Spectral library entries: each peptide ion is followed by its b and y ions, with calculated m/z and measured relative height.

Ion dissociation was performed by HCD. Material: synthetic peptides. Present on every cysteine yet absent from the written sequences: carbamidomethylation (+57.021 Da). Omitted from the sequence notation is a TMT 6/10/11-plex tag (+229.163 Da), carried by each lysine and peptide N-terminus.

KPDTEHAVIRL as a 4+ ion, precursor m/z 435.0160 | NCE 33
288.203|4 y2
294.218|7 b1^2
354.729|12 y6^2
389.557|24 b6^3
400.258|37 b3^2
401.287|13 y3
413.236|7 b7^3
446.259|1 b8^3
450.781|17 b4^2
469.775|2 y8^2
500.355|31 y4
515.303|100 b5^2
571.393|41 y5
575.814|2 y10^2
583.832|7 b6^2
587.428|2 b1
619.351|2 b7^2
708.452|5 y6

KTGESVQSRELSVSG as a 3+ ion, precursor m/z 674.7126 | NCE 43
163.071|79 y2
262.140|5 y3
294.218|27 b1^2
344.742|18 b2^2
373.252|15 b3^2
437.774|76 b4^2
481.290|91 b5^2
530.824|90 b6^2
587.428|16 b1
594.853|100 b7^2
638.369|33 b8^2
716.420|15 b9^2
747.400|10 y7
780.941|13 b10^2
834.432|19 y8
837.483|7 b11^2
874.540|13 b4
880.999|17 b12^2
961.572|10 b5
962.490|18 y9
1060.640|10 b6
1061.559|14 y10
1148.591|25 y11
1188.699|5 b7
1334.655|13 y13
1435.702|11 y14

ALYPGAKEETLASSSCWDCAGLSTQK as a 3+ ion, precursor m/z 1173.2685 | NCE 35
301.207|64 b1
376.276|59 y1
414.291|100 b2
504.334|34 y2
577.355|90 b3
605.382|34 y3
644.887|15 b8^2
692.414|75 y4
709.408|37 b9^2
759.932|41 b10^2
802.466|9 b6
805.498|17 y5
816.474|29 b11^2
851.993|46 b12^2
862.520|55 y6
895.509|25 b13^2
933.557|31 y7
982.541|17 b15^2
1062.556|14 b16^2
1093.587|48 y8
1208.614|28 y9
1213.109|22 b18^2
1394.694|14 y10
1471.225|14 y23^2

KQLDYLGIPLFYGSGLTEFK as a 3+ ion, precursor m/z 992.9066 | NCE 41
294.218|2 b1^2
358.247|3 b2^2
376.276|19 y1
414.789|4 b3^2
472.302|100 b4^2
523.344|22 y2
553.834|39 b5^2
587.428|9 b1
610.376|26 b6^2
638.887|83 b7^2
652.387|12 y3
695.429|15 b8^2
715.487|8 b2
743.955|2 b9^2
753.434|17 y4
828.571|4 b3
866.518|4 y5
923.540|8 y6
943.598|30 b4
1010.572|6 y7
1067.593|13 y8
1106.661|9 b5
1219.745|8 b6
1230.657|8 y9
1276.767|22 b7
1377.725|3 y10
1389.851|4 b8
1587.862|2 y12

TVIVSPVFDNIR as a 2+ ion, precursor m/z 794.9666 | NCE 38
175.119|38 y1
288.203|10 y2
331.218|74 b1
402.246|100 y3
430.286|81 b2
517.273|6 y4
543.370|80 b3
642.439|55 b4
664.341|4 y5
729.471|48 b5
763.410|4 y6
826.524|1 b6
860.462|29 y7
925.592|16 b7
947.495|39 y8
1046.563|34 y9
1072.660|2 b8
1159.647|29 y10
1187.687|12 b9
1258.715|20 y11
1301.730|4 b10

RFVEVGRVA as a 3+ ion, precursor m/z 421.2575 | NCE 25
189.123|18 y2
193.639|39 b1^2
251.161|8 y5^2
267.173|21 b2^2
316.708|11 b3^2
381.229|100 b4^2
402.246|89 y4
430.763|24 b5^2
459.274|17 b6^2
501.314|100 y5
630.357|42 y6
729.425|12 y7
876.494|5 y8

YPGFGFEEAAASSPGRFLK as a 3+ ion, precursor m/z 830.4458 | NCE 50
376.276|63 y1
393.234|100 b1
473.805|3 y6^2
489.360|33 y2
490.286|4 b2
547.308|40 b3
636.428|28 y3
667.393|7 y11^2
694.376|23 b4
751.398|67 b5
849.551|2 y5
898.466|22 b6
946.604|10 y6
1000.526|3 y17^2
1027.509|13 b7
1033.636|4 y7
1120.668|6 y8
1156.551|7 b8
1191.705|5 y9
1262.742|8 y10
1333.779|7 y11
1462.822|3 y12

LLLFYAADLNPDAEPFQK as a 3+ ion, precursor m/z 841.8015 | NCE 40
326.205|2 y3^2
343.254|31 b1
374.731|6 y4^2
376.276|40 y1
456.338|50 b2
504.334|36 y2
569.422|75 b3
580.811|1 y8^2
651.403|21 y3
716.491|100 b4
748.456|92 y4
877.498|7 y5
879.554|44 b5
948.535|10 y6
950.591|22 b6
1021.628|7 b7
1063.562|4 y7
1136.655|35 b8
1160.615|12 y8
1249.739|3 b9
1363.782|2 b10

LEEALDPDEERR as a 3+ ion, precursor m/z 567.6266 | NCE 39
166.114|9 y2^2
175.119|10 y1
230.635|6 y3^2
295.156|24 y4^2
331.220|3 y2
343.254|5 b1
352.670|3 y5^2
401.196|100 y6^2
460.263|1 y3
472.297|7 b2
589.305|2 y4
601.339|11 b3
672.377|13 b4
704.332|1 y5
801.385|3 y6
900.488|19 b6

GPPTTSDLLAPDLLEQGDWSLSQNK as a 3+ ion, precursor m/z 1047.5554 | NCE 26
376.276|16 y1
490.319|30 y2
546.306|5 y7^2
582.345|2 b4
618.377|18 y3
683.393|5 b5
696.359|20 y10^2
705.409|50 y4
760.881|2 y11^2
818.493|23 y5
885.452|16 b7
905.525|39 y6
980.005|25 y15^2
998.536|18 b8
1015.523|14 y16^2
1091.605|11 y7
1111.620|43 b9
1182.657|100 b10
1206.632|7 y8
1263.653|25 y9
1391.712|9 y10
1394.736|2 b12
1507.821|2 b13
1520.754|5 y11
1620.905|5 b14
1633.838|2 y12
1749.947|2 b15